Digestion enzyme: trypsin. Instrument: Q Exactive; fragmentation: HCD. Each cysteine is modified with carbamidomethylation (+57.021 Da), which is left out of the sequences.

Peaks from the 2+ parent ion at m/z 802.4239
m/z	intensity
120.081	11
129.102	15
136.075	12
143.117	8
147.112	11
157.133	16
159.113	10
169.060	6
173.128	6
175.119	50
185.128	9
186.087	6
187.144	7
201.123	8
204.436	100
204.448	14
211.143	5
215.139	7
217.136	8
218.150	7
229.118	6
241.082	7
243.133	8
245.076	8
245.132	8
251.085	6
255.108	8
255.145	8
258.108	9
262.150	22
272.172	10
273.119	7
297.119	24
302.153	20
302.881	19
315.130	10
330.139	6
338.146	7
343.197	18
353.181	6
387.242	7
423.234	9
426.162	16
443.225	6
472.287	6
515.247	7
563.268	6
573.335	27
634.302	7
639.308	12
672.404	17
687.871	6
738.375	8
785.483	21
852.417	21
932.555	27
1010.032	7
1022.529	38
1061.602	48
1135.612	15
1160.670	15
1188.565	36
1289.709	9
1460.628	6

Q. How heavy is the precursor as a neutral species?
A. The expression (m/z − 1.00728) × 2 evaluates to 1602.833 Da.

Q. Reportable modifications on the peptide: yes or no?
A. The answer is no.

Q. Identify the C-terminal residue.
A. Arginine, symbol R.

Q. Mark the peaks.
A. 175.119 [y(1)+ +R]; 272.172 [y(2)+ +P]; 472.287 [y(4)+ +SL]; 573.335 [y(5)+ +T]; 672.404 [y(6)+ +V]; 785.483 [y(7)+ +L]; 932.555 [y(8)+ +F]; 1061.602 [y(9)+ +E]; 1160.670 [y(10)+ +V]; 1289.709 [y(11)+ +E]; 315.130 [b(3)+ +EGQ]; 255.145 [y(2)-NH3+]; 169.060 [b(2)-H2O+]; 297.119 [b(3)-H2O+]; 426.162 [b(4)-H2O+]; 120.081 [imm F]

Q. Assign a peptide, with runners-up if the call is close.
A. EGQEVEFLVTSLPR
Reliability: 0.99

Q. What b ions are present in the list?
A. b3.

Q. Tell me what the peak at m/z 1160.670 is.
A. The identity of the m/z 1160.670 peak is y(10)+: the last 10 residues (VEFLVTSLPR), charge 1+.

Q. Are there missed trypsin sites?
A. Missed cleavages: none.